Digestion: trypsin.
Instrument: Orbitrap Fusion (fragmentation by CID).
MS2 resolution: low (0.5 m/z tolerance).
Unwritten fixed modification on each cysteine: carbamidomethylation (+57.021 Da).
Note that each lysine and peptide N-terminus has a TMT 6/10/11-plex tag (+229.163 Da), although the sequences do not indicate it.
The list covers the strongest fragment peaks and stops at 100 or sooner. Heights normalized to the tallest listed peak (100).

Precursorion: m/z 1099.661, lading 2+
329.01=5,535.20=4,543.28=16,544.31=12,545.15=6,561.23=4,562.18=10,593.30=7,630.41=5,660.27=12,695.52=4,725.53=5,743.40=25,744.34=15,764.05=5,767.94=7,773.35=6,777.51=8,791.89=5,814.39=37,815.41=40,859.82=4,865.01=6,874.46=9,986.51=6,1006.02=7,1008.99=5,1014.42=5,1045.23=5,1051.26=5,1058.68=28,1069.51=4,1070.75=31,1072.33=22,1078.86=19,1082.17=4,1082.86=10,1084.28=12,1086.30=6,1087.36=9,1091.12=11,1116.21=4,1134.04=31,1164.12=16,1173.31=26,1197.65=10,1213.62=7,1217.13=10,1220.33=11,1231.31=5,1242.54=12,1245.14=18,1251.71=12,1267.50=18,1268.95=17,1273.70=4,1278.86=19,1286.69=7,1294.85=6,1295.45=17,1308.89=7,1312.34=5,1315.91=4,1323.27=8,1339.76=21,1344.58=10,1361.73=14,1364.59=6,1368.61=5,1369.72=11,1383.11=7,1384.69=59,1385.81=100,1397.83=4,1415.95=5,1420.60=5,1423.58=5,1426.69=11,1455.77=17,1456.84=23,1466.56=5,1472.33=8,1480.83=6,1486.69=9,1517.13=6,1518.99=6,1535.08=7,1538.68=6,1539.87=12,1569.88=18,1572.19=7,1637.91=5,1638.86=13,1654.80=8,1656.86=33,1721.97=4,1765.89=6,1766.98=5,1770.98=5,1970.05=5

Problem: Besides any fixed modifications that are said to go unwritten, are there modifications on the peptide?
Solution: Negative.

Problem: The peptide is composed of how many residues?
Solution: Its length is 17 residues.

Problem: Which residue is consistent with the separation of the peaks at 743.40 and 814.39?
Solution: A residue mass of 71.04, that of alanine (A), matches the observed gap of 70.99.

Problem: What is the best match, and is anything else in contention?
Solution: {"VVDSLAPSITNVLVQGK": "firm"}

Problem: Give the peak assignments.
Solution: 1384.69 is y(11), 814.39 is b(6), 743.40 is b(5), 1455.77 is y(12), 543.28 is b(3), 744.34 is b(5) M+1, 1638.86 is y(14)-17, 660.27 is y(4), 1765.89 is b(15), 986.51 is y(7), 773.35 is y(5), 1538.68 is b(13), 329.01 is b(1), 1766.98 is b(15) M+1, 1770.98 is y(15), 630.41 is b(4), 1397.83 is a(12), 1069.51 is y(8)-18, 561.23 is y(3)

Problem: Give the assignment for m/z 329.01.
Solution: At m/z 329.01: b(1), corresponding to the first residue (V), charge 1+.

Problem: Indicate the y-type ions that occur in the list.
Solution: y3, y4, y5, y7, y11, y12 and y15.

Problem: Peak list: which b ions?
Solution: b1, b3, b4, b5, b6, b13 and b15.

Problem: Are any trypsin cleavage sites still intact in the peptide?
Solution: Missed cleavages: none.